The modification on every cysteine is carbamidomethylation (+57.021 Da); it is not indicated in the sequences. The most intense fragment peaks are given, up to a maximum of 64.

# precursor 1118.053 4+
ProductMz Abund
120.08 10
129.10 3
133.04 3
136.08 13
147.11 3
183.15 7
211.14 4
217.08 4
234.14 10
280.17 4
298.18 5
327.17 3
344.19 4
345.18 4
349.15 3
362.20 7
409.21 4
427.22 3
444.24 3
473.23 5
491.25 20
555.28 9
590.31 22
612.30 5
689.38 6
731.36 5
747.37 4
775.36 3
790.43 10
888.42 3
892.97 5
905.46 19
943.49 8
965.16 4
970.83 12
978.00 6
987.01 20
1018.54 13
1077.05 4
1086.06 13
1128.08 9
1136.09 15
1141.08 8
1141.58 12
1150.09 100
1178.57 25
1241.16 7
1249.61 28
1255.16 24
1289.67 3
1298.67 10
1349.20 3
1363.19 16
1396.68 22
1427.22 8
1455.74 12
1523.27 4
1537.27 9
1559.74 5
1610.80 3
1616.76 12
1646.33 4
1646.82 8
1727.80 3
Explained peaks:
y1 147.11
y2 234.14
y3 362.20
y4 491.25
y5 590.31
y6 689.38
y7 790.43
y8 905.46
y9 1018.54
y10 1178.57
y11 1249.61
y12 1396.68
y13 1559.74
y14 1616.76
b13^2 731.36
b16^2 892.97
b17^2 943.49
b18^2 987.01
b20^2 1086.06
b21^2 1150.09
b23^2 1255.16
b24^2 1298.67
b25^2 1363.19
b26^2 1427.22
b27^2 1455.74
b27^3 970.83
b28^2 1537.27
b29^2 1610.80
y1-18 129.10
y3-18 344.19
y3-17 345.18
y4-18 473.23
y15-17 1727.80
b18-18^2 978.00
b20-18^2 1077.05
b21-18^2 1141.08
b21-17^2 1141.58
b24-18^2 1289.67
PL-28 internal 183.15
PL internal 211.14
ES internal 217.08
PLS-18 internal 280.17
PLS internal 298.18
PTQ internal 327.17
QGY internal 349.15
PLSE internal 427.22
PLSEQ internal 555.28
PLSEQG internal 612.30
imm F 120.08
imm C(cam) 133.04
imm Y 136.08
First choice: ECSAAIRSIESTRPLLTSPTQPLSEQGYFACLDTVVEQSK
Conf.: very strong, 99%
Calculated monoisotopic mass: 4468.1890 Da
Explained intensity: 89%
Bonds covered: 23 of 39
From protein: Talin-1 isoform X1 (LOC113499982, A0A7E5W6Y1)
Residues: 1379-1418
Species: Trichoplusia ni
Neutral mass: 4468.183 Da

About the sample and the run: Taxonomy: Trichoplusia ni. Recorded for this sample: strain: High Five cells; material: purified recombinant human UBR4/KCMF1/CALM1 complex with copurified insect proteins; extract: HisTrap affinity and size-exclusion purification. Proteolytic enzyme: trypsin. Instrument: Orbitrap Exploris 480, HCD.